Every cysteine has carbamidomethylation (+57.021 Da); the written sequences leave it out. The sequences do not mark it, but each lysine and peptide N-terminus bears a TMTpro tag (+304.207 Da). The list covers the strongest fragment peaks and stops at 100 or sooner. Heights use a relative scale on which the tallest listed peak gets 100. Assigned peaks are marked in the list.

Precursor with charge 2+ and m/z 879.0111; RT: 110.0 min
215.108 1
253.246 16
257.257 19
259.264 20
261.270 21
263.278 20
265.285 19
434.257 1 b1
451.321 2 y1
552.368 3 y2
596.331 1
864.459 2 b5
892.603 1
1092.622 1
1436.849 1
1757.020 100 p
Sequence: ETTEVDLLTK - 0.90
Mods: only the fixed ones
Molecular formula: C65[13C]14H135N13[15N]4O26
Theoretical neutral mass: 1756.0115 Da
Precursor error: -2.2 ppm
Precursor neutral mass: 1756.008 Da

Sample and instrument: The biological material was derived from Cricetulus griseus. Recorded for this sample: run type: fraction series; strain: CHO-K1 GS; material: cells; extract: tryptic peptides, high pH reversed-phase fraction; fraction: fraction 2. The protein sample was treated with trypsin for digestion. Mass spectrometer: timsTOF Pro.